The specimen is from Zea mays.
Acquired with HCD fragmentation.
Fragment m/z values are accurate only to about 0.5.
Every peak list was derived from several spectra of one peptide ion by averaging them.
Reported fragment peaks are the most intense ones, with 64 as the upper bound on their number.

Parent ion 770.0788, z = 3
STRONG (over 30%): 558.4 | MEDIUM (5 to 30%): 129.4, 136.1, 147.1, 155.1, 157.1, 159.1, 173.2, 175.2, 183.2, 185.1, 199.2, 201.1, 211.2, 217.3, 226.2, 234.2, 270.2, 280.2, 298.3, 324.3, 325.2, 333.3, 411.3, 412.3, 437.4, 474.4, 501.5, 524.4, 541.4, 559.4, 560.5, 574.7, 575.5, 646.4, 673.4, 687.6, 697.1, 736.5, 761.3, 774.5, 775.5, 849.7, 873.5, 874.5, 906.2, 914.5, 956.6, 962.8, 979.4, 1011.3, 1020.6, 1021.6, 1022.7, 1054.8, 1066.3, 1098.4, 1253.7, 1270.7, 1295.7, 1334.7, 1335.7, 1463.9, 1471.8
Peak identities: 147.1 is y1 +K | 234.2 is y2 +S | 333.3 is y3 +V | 558.4 is y5 +PQ | 673.4 is y6 +D | 774.5 is y7 +T | 873.5 is y8 +V | 437.4 is y8++ | 1020.6 is y9 +M(+15.99) | 1334.7 is y13 | 1471.8 is y14 +H | 736.5 is y14++ | 849.7 is y16++ +IL | 906.2 is y17++ +L | 962.8 is y18++ +L | 1011.3 is y19++ +P | 1054.8 is y20++ +S | 1098.4 is y21++ +S | 201.1 is b2 +IS | 541.4 is y5-NH3 | 183.2 is b2-H2O | 270.2 is b3-H2O | 956.6 is b9-H2O | 1270.7 is b13-H2O | 173.2 is a2 | 559.4 is y5 M+1 | 1335.7 is y13 M+1
First choice: ISSPLLILHGAADM(+15.99)VTDPQVSK
Probability: 99%
Mods: oxidation on M14
Monoisotopic mass: 2307.2144 Da
Share of listed intensity explained: 55%
Residues whose order the peaks leave open: G10-D13, P18-Q19